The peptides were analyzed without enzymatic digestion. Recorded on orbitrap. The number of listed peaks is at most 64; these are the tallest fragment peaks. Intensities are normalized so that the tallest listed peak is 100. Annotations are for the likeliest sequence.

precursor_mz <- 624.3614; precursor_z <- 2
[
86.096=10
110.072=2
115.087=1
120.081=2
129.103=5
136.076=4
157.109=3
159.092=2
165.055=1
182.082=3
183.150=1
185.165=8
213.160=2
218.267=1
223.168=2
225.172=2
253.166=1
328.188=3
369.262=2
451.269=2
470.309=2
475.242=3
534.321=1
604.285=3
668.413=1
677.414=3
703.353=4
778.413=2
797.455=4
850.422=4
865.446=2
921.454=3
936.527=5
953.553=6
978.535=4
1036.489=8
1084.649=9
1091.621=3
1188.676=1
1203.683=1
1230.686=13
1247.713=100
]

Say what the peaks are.
182.082 (y1 +Y); 451.269 (y3 +RL); 778.413 (y6 +PTE); 865.446 (y7 +S); 978.535 (y8 +L); 1091.621 (y9 +L); 470.309 (b4); 668.413 (b6 +PT); 797.455 (b7 +E); 953.553 (b8 +R); 253.166 (b2-NH3); 936.527 (b8-NH3); 1247.713 (p); 86.096 (imm(L/I)); 136.076 (imm(Y))

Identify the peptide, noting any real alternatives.
RLLSPTERLY
Reliability: 0.99
Probable co-eluting peptide: LVDAFVEHRY (2+, m/z 624.83): 213.160 (b2); 328.188 (b3); 475.242 (y3); 604.285 (y4); 703.353 (y5); 850.422 (y6); 1036.489 (y8)